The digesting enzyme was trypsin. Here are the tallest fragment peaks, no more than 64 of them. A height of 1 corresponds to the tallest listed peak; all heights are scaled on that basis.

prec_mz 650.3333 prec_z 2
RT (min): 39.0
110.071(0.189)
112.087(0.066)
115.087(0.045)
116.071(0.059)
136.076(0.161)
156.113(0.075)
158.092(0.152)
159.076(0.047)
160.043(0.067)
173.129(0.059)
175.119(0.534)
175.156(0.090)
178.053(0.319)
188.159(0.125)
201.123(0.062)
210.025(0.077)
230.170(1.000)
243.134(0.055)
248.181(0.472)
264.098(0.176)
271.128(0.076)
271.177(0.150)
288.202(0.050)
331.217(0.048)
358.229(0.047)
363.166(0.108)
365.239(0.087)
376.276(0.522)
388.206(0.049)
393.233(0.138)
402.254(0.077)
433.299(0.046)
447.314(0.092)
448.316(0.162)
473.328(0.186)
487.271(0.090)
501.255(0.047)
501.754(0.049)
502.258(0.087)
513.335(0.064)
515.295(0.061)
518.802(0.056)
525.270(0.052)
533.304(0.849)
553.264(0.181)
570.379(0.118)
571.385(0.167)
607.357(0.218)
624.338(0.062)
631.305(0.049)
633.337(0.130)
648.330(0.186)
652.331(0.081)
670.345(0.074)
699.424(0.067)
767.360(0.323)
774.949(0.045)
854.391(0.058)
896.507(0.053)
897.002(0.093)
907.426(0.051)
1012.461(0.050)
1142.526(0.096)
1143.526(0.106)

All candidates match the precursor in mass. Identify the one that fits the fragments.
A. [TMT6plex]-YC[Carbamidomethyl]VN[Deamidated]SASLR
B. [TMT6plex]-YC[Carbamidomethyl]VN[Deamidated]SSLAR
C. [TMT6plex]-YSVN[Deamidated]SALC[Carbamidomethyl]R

Select A ([TMT6plex]-YC[Carbamidomethyl]VN[Deamidated]SASLR). Ion types: b and y; matched: 11 for A, 9 for B and 3 for C.

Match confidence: 0.99
Identified fragments:
- 112.087: R-NH3 immonium
- 136.076: Y immonium
- 158.092: y1-NH3+
- 175.119: y1+
- 230.170: whole tag
- 271.177: y2-NH3+
- 288.202: y2+
- 365.239: a1+
- 393.233: b1+
- 515.295: y5-H2O+
- 525.270: a2+
- 533.304: y5+
- 553.264: b2+
- 624.338: a3+
- 631.305: y6-NH3+
- 648.330: y6+
- 652.331: b3+
- 767.360: b4+
- 854.391: b5+
- 907.426: y8+
- 1012.461: b7+